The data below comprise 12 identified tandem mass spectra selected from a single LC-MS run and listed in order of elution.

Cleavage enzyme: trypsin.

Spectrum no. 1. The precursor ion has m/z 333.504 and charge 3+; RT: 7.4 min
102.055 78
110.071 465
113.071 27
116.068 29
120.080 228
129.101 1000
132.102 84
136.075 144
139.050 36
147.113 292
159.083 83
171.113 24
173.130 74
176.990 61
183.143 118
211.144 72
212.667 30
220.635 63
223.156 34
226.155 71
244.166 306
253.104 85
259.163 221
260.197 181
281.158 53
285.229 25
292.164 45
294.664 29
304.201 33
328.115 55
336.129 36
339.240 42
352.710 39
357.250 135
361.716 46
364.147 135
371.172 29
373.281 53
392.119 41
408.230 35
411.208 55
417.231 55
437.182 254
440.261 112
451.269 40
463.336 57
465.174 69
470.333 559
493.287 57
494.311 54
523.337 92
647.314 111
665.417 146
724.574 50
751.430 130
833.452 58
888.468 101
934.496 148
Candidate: M[+15.9949]EDHPIKL
Conf.: confident
Matched intensity: 27%; Observed mass: 997.490 Da; Residues whose order the peaks leave open: M1-E2
Explained peaks: imm. E at 102.055; imm. H at 110.071; y1 at 132.102; y2 at 260.197; y5++ at 304.201; b3-CH4SO at 328.115; PIK internal at 339.240; y6-H2O++ at 352.710; y6++ at 361.716; y3 at 373.281; b3 at 392.119; y7-H2O++ at 417.231; b4-CH4SO at 465.174; y4 at 470.333; y7-H2O at 833.452

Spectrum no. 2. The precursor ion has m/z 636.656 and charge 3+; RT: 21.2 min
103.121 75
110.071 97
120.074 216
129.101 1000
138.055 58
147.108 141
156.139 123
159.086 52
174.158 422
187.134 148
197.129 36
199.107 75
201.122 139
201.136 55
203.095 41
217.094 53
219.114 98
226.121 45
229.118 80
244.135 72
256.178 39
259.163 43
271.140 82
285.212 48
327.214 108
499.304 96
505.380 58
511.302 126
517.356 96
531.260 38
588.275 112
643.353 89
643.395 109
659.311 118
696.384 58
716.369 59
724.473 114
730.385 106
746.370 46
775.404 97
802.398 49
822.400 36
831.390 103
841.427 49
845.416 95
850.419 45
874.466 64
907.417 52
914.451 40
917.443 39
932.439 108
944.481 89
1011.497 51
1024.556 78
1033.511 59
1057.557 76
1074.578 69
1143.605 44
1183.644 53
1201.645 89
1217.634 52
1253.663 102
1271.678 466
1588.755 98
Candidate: KLEFEQVTSDSGSPAGVR isolated at M+1
Conf.: fairly confident
Matched intensity: 11%; Observed mass: 1906.946 Da (M+1 peak); Residues whose order the peaks leave open: K1-Q6, G12-S13, P14-R18
Explained peaks: y2-H2O at 256.178; y5 at 499.304; y7 at 643.353; y8 at 730.385; b6 at 775.404; y9 at 845.416; b7 at 874.466; y10 at 932.439; y11 at 1033.511

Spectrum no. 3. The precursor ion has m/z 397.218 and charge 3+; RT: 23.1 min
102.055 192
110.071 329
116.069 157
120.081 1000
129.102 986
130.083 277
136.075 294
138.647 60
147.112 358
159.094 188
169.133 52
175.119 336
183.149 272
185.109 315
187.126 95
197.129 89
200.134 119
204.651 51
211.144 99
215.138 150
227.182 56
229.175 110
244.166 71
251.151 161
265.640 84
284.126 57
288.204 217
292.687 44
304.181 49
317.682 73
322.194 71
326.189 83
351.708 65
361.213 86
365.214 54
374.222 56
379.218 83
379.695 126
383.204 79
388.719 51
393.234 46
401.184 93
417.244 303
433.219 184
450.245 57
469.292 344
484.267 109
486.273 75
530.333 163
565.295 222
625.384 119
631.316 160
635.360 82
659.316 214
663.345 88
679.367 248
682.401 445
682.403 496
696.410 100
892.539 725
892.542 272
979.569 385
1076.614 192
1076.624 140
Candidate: FREPEIELR isolated at M+1
Conf.: confident
Matched intensity: 23%; Observed mass: 1188.632 Da (M+1 peak); Residues whose order the peaks leave open: F1-R2
Explained peaks: imm. E at 102.055; imm. F at 120.081; y1 at 175.119; b4++ at 265.640; y2 at 288.204; b2 at 304.181; REP internal at 383.204; y3 at 417.244; b3 at 433.219; y4 at 530.333; b5 at 659.316

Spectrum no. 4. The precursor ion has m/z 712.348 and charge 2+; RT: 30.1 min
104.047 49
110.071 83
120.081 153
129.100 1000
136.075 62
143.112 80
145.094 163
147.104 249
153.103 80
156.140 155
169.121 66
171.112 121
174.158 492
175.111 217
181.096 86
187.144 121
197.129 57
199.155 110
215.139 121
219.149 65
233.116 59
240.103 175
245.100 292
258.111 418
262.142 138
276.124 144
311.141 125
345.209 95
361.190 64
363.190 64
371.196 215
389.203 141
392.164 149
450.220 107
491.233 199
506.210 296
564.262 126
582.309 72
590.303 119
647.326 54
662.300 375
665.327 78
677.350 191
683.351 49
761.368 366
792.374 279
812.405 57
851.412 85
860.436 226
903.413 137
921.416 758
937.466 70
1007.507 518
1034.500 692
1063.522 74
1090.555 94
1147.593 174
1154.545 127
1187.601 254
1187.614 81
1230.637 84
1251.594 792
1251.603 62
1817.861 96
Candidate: SSTLIEDLNSSEK isolated at M+1
Conf.: fairly confident
Matched intensity: 28%; Observed mass: 1422.681 Da (M+1 peak); Residues whose order the peaks leave open: S1-T3, S11-K13
Explained peaks: b3-H2O at 258.111; y3 at 363.190; b4-H2O at 371.196; b4 at 389.203; y4 at 450.220; y5 at 564.262; y6 at 677.350; y7 at 792.374; y8-H2O at 903.413; y8 at 921.416; y9 at 1034.500; y10 at 1147.593; y11-H2O at 1230.637

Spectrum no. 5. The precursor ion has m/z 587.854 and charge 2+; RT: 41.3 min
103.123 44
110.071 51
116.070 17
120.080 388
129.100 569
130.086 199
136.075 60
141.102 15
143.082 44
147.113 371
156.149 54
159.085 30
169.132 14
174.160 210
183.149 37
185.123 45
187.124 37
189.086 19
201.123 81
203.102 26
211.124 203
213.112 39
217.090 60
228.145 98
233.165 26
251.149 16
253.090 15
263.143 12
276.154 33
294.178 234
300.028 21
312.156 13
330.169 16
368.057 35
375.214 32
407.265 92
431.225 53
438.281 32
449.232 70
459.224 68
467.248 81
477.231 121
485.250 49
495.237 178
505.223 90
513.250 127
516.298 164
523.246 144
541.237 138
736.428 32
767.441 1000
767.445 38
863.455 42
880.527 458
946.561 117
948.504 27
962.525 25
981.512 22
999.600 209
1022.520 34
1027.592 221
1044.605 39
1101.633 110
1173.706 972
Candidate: ARPIITDLFK isolated at M+1
Conf.: confident
Matched intensity: 65%; Observed mass: 1173.693 Da (M+1 peak); Residues whose order the peaks leave open: A1-R2, P3-I4, I5-D7
Explained peaks: imm. F at 120.080; y1-H2O at 129.100; y1-NH3 at 130.086; y1 at 147.113; b2 at 228.145; y2 at 294.178; y3 at 407.265; b4 at 438.281; TDLF internal at 477.231; y6 at 736.428; b7 at 767.441; b8 at 880.527; y8 at 946.561; a9 at 999.600; b9 at 1027.592; parent at 1173.706

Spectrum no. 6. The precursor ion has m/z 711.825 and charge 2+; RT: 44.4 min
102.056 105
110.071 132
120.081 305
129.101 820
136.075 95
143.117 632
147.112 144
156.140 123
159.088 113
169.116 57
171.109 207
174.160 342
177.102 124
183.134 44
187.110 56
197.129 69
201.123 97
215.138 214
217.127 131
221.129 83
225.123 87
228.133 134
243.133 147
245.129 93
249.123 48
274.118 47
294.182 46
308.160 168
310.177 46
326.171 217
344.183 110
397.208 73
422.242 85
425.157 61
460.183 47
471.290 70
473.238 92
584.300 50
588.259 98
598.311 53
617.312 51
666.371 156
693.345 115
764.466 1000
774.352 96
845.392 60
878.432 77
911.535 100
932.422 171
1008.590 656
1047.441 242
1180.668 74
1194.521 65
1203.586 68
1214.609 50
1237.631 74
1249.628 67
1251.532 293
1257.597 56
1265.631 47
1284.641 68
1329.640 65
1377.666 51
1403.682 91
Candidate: AVGFDSAWDYYK isolated at M+1
Conf.: confident
Matched intensity: 38%; Observed mass: 1421.635 Da (M+1 peak); Residues whose order the peaks leave open: A1-V2
Explained peaks: imm. F at 120.081; y1-H2O at 129.101; imm. Y at 136.075; a2 at 143.117; y1 at 147.112; b2 at 171.109; b3 at 228.133; y2 at 310.177; DSAW internal at 460.183; y3 at 473.238; y4 at 588.259; y5 at 774.352; y6 at 845.392; y7 at 932.422; y8 at 1047.441; y9 at 1194.521; y10 at 1251.532

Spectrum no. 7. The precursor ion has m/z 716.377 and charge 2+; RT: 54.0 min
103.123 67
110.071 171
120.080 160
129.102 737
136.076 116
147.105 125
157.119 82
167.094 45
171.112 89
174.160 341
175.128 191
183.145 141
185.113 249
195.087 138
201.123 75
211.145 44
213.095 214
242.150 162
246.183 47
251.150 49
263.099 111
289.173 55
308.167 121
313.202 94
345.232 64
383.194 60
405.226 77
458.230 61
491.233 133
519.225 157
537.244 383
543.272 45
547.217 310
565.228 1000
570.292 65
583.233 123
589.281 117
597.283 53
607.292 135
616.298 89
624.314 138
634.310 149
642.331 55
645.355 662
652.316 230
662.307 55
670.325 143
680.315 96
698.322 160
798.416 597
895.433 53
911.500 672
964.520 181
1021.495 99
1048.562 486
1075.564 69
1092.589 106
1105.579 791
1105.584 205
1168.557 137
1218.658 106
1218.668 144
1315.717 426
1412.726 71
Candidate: DPIGHLFDVYVR isolated at M+1
Conf.: confident
Matched intensity: 31%; Observed mass: 1430.739 Da (M+1 peak); Residues whose order the peaks leave open: F7-D8, V9-R12
Explained peaks: imm. H at 110.071; imm. F at 120.080; imm. Y at 136.076; b6-H2O++ at 308.167; b4 at 383.194; PIGH internal at 405.226; y6 at 798.416; b8 at 895.433; y7 at 911.500; y8 at 1048.562; y9 at 1105.579; y10 at 1218.658; y11 at 1315.717

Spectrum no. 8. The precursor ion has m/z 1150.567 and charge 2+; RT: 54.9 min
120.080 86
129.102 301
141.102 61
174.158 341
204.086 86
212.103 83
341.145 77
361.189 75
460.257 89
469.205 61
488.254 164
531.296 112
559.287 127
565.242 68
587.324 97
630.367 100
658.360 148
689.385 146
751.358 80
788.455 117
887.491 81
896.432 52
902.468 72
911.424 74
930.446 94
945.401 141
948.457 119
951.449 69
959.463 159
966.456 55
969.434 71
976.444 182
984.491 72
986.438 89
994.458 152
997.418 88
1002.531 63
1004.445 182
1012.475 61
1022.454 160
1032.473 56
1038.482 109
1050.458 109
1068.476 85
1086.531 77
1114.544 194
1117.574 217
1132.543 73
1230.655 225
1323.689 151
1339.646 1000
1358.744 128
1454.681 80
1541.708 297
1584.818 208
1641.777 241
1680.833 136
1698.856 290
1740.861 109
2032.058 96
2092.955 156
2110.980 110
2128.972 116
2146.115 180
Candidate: APGYGLVVSDPEYGQWYLQR isolated at M+2
Conf.: fairly confident
Matched intensity: 22%; Observed mass: 2299.119 Da (M+2 peak); Residues whose order the peaks leave open: A1-L6, P11-R20
Explained peaks: a2 at 141.102; a6 at 531.296; b6 at 559.287; a7 at 630.367; b7 at 658.360; y10 at 1339.646; y11 at 1454.681; y12 at 1541.708

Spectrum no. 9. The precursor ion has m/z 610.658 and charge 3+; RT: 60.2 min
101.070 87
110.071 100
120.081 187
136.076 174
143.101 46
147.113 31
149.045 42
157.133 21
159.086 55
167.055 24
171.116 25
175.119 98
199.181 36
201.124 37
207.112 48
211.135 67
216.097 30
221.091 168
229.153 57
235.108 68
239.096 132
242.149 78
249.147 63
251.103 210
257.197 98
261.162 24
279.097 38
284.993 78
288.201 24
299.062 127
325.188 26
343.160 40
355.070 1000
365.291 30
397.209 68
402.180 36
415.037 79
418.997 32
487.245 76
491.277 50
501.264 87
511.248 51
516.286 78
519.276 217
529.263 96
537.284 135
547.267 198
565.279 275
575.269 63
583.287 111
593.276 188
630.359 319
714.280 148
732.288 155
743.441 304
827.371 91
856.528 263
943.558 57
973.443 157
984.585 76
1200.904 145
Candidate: THYNESLQLINDLLR isolated at M+1
Conf.: confident
Matched intensity: 30%; Observed mass: 1828.952 Da (M+1 peak); Residues whose order the peaks leave open: T1-Y3, N4-S6, N11-L13
Explained peaks: imm. Q at 101.070; imm. H at 110.071; imm. Y at 136.076; y1 at 175.119; y2 at 288.201; IND internal at 343.160; b3 at 402.180; y5 at 630.359; b6-H2O at 714.280; b6 at 732.288; y6 at 743.441; b7-H2O at 827.371; y7 at 856.528; b8 at 973.443; y8 at 984.585

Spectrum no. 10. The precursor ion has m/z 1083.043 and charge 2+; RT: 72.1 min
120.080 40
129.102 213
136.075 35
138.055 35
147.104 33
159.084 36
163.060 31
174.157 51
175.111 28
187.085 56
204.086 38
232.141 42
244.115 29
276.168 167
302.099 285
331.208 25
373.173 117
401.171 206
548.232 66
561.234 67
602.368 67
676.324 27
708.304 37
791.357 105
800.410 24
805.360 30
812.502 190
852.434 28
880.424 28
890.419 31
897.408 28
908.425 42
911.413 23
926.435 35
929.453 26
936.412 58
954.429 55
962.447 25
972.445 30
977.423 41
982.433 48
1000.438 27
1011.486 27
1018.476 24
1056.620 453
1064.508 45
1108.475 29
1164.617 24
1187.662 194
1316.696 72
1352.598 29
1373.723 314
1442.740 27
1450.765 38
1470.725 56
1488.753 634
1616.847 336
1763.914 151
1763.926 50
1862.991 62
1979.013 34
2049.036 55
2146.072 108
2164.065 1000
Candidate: DADVFKN[+0.9840]GEMPFPISLAVGR isolated at M+1
Conf.: fairly confident
Matched intensity: 76%; Observed mass: 2164.071 Da (M+1 peak); Residues whose order the peaks leave open: A2-D3, P11-F12, P13-I14, S15-A17, G19-R20
Explained peaks: imm. F at 120.080; y2 at 232.141; FK internal at 276.168; b3 at 302.099; y3 at 331.208; a4 at 373.173; b4 at 401.171; b5 at 548.232; y6 at 602.368; b6 at 676.324; b7 at 791.357; y15-NH3++ at 800.410; y8 at 812.502; b17-H2O++ at 908.425; b9 at 977.423; y10 at 1056.620; b10 at 1108.475; y11 at 1187.662; y12 at 1316.696; b12 at 1352.598; y13 at 1373.723; y14-H2O at 1470.725; y14 at 1488.753; y15 at 1616.847; y16 at 1763.914; y17 at 1862.991; y19 at 2049.036; parent at 2164.065

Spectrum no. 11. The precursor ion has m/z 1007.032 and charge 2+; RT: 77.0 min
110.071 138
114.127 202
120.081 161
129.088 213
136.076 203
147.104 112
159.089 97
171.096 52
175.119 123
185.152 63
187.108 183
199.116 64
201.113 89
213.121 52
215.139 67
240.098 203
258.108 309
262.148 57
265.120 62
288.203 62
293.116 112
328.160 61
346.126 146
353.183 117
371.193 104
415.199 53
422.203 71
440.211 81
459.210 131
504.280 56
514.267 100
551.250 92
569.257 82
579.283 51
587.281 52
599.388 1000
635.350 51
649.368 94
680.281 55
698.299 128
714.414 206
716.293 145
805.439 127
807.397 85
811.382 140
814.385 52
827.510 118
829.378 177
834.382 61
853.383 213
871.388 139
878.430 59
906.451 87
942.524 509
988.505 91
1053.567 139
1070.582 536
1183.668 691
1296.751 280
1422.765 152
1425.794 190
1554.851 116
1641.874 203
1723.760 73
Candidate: EQISEEILQDIDPTLLR isolated at M+1
Conf.: confident
Matched intensity: 57%; Observed mass: 2012.049 Da (M+1 peak); Residues whose order the peaks leave open: E1-Q2, D10-I11, P13-L15
Explained peaks: y1 at 175.119; TL internal at 215.139; b2-H2O at 240.098; b2 at 258.108; y2 at 288.203; SEE internal at 346.126; b3-H2O at 353.183; b3 at 371.193; b4-H2O at 440.211; ISEE internal at 459.210; b5-H2O at 569.257; y5 at 599.388; b6-H2O at 698.299; y6 at 714.414; b7-H2O at 811.382; y8 at 942.524; y9-NH3 at 1053.567; y9 at 1070.582; y10 at 1183.668; y11 at 1296.751; y12 at 1425.794; y13 at 1554.851; y14 at 1641.874

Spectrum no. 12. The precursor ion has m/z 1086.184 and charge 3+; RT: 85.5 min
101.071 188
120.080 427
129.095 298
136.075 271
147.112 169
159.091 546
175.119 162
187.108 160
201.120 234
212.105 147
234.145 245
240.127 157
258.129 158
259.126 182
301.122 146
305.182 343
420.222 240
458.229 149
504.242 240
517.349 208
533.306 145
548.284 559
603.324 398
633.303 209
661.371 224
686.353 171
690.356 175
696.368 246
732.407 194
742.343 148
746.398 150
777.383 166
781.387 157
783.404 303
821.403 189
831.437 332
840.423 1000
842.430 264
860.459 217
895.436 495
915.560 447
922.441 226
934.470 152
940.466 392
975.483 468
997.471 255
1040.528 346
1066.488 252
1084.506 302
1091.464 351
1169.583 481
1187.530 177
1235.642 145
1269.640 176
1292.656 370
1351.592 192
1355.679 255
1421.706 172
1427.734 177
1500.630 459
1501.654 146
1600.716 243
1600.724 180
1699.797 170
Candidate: WAFDLLDDDPYVTGVQEGFLDQAIGWASK
Conf.: confident
Matched intensity: 37%; Observed mass: 3255.530 Da; Residues whose order the peaks leave open: W1-A2, F3-L5, P10-Y11, V12-Q16, F19-L20, G25-W26
Explained peaks: imm. Q at 101.071; imm. F at 120.080; imm. Y at 136.075; y1 at 147.112; imm. W at 159.091; y2 at 234.145; b2 at 258.129; y3 at 305.182; FLDQ internal at 504.242; y5 at 548.284; b5 at 633.303; y6 at 661.371; y7 at 732.407; b6 at 746.398; y8 at 860.459; y17-NH3++ at 895.436; y9 at 975.483; b9 at 1091.464; y11 at 1235.642; y12 at 1292.656; b11 at 1351.592; y13 at 1421.706